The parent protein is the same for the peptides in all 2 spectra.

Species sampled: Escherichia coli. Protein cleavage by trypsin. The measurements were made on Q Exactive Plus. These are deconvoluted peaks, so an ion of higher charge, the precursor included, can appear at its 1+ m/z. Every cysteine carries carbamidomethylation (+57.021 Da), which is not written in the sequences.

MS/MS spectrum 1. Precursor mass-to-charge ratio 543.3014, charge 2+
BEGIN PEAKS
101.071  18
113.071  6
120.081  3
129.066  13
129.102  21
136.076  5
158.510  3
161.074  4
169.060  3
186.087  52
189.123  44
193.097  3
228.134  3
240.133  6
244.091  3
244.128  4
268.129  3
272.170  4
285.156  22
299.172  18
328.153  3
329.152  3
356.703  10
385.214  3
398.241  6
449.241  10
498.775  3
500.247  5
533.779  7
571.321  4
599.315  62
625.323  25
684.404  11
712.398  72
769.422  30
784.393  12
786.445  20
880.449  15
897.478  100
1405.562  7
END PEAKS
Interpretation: GADKQVIGQVA [99%]
Interpreted peaks:
897.478  b9
712.398  b7
599.315  b6
186.087  internal GQ
189.123  y2
769.422  b8
285.156  internal GQV
299.172  y3-H2O
101.071  a2
880.449  b9-NH3
129.066  b2
684.404  a7
449.241  b9^2
356.703  b7^2
398.241  internal QVIG
500.247  b5
571.321  a6
244.128  internal DK
498.775  b10^2
385.214  b8^2
228.134  internal QV
244.091  b3

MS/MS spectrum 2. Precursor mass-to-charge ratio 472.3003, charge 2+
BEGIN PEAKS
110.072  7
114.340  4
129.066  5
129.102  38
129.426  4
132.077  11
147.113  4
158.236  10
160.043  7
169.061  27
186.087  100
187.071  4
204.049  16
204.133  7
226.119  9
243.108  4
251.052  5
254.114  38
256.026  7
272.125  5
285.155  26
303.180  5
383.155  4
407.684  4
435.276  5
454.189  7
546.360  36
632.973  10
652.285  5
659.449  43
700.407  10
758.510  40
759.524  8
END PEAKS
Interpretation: GQVITIKGK [99%]
Interpreted peaks:
186.087  b2
659.449  y6
758.510  y7
129.102  y1-H2O
546.360  y5
169.061  b2-NH3
285.155  b3
204.133  y2
435.276  y8-NH3^2
147.113  y1

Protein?
Large ribosomal subunit protein uL6 (rplF, P0AG57).

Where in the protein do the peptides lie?
GQVITIKGK (21-29), GADKQVIGQVA (135-145).

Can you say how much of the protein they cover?
11% of the protein: 20 of 177 residues.